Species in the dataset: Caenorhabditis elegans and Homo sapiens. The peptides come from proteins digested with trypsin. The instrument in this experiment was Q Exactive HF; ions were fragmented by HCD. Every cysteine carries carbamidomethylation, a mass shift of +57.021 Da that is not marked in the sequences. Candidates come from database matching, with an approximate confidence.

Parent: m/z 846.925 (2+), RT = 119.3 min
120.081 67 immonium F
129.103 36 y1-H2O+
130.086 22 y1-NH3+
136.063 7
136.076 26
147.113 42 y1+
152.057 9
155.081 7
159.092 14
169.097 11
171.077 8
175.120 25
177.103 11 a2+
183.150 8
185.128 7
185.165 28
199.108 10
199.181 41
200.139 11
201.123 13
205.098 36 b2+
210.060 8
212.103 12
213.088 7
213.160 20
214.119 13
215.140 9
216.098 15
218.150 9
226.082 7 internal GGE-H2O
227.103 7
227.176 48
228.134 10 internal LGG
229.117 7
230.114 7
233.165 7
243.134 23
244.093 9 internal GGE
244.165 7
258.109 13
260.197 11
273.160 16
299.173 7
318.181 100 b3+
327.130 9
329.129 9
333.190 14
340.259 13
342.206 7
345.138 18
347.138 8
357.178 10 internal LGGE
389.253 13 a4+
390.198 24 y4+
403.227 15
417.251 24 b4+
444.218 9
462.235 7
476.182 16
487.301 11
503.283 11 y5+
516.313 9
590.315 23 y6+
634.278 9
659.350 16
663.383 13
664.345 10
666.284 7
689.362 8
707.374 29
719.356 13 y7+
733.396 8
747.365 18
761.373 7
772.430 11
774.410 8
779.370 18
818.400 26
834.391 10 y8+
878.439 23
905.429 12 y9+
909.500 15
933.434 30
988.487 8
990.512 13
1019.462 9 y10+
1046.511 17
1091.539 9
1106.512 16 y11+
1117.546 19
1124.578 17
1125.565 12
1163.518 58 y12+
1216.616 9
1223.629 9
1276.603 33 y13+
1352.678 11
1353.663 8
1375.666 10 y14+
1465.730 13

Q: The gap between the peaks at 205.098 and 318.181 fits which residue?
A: The spacing of 113.083 matches leucine or isoleucine (L/I), whose residue mass is 113.084.

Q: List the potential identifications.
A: GFIVLGSNADESLGGEK
Confidence in the match: 0.99
Likely interfering peptide: MSQEVAIDALGDEWK (2+), giving y2+ 333.190, b3+ 347.138, y3+ 462.235, b4+ 476.182, y6+ 747.365, y7+ 818.400, y8+ 933.434, y9+ 1046.511, y11+ 1216.616